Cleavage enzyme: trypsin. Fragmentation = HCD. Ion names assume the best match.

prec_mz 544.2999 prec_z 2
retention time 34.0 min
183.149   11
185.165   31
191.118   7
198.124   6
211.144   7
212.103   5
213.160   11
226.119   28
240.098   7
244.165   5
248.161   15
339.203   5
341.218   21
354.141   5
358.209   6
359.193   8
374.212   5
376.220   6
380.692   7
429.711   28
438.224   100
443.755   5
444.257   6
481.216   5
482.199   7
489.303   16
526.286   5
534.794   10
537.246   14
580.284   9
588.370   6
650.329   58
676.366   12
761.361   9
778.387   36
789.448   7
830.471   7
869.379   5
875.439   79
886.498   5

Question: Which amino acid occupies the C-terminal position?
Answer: Residue: arginine (R).

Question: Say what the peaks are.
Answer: 374.21 is y3 +QAR, 537.25 is y4 +M(+31.99), 650.33 is y5 +L, 778.39 is y6 +Q, 875.44 is y7 +P, 438.22 is y7(2+), 213.16 is b2 +VL, 761.36 is y6-NH3, 429.71 is y7-NH3(2+), 185.17 is a2, 183.15 is LP-CO internal, 198.12 is PQ-CO internal, 211.14 is LP internal, 226.12 is PQ internal, 339.20 is LPQ internal

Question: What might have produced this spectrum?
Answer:
  VLPQLM(+31.99)QAR: very likely

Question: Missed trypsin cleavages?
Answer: None were missed.

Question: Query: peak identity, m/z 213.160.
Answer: The peak at m/z 213.160 is b2: the first 2 residues (VL), charge 1+.